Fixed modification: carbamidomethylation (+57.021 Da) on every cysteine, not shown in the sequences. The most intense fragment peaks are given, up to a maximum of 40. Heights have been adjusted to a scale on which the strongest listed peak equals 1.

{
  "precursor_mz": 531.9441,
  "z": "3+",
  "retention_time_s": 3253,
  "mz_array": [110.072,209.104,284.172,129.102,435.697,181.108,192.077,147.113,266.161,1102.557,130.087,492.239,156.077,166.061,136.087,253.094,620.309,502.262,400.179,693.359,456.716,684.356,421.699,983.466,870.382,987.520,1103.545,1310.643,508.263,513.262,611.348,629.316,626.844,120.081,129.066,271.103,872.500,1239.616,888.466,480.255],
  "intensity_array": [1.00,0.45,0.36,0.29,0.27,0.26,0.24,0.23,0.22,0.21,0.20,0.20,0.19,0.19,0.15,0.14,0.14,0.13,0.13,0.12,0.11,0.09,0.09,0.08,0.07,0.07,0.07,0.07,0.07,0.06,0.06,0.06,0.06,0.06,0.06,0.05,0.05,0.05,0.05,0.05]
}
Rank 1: AHDDRFQIIVDHK 0.90
Molecular formula: C70H108N22O21; Mass error: +2.8 ppm; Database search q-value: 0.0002; Source protein: 32 kDa beta-galactoside-binding lectin (lec-1, P36573); Protein positions: 101-113; Precursor neutral mass: 1592.810 Da; Residues the ladder does not order: D3-Q7, I9-D11
Marked peaks: imm H 110.072; imm F 120.081; y(1)-H2O 129.102; y(1)-NH3 130.087; y(1) 147.113; a(2) 181.108; b(2) 209.104; internal HD 253.094; y(2)-H2O 266.161; y(2) 284.172; b(7)++ 435.697; y(4)-H2O 480.255; b(8)++ 492.239; y(12)+++ 508.263; y(5) 611.348; y(10)-H2O++ 626.844; y(11)-H2O++ 684.356; y(11)++ 693.359; b(7) 870.382; b(8) 983.466; b(11) 1310.643

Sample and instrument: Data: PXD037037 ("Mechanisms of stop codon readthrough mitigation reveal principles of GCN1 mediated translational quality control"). Organisms in this study: Caenorhabditis elegans and Homo sapiens. Peptides were generated by digestion with trypsin. Fragment spectra were generated by HCD and measured on Q Exactive HF.